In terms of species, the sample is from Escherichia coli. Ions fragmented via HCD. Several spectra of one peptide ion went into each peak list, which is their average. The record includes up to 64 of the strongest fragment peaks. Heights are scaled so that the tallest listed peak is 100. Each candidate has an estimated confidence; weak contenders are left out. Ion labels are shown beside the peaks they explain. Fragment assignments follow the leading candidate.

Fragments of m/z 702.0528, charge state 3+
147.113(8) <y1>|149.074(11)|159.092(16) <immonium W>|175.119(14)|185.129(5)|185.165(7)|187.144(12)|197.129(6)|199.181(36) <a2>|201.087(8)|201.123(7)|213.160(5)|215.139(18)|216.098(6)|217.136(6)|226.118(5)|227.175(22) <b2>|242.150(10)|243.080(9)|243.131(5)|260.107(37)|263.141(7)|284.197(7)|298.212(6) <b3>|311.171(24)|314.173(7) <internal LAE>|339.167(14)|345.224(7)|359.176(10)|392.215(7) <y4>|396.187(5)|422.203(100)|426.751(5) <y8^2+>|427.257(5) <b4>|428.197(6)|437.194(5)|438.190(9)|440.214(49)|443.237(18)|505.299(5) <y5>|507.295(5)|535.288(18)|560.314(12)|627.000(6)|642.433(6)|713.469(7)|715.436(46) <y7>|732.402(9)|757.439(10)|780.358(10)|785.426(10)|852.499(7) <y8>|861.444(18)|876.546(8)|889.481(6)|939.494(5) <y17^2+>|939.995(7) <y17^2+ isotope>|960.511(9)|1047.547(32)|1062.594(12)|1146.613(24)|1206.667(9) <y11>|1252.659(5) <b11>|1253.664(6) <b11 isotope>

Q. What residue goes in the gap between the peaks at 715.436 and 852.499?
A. A difference of 137.063 is observed; it matches histidine (H), residue mass 137.059.

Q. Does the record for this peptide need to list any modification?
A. No, none to report.

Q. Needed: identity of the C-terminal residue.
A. K, lysine.

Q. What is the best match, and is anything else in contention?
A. LLAEDKDLPAWHPLLTGSK, probability 0.99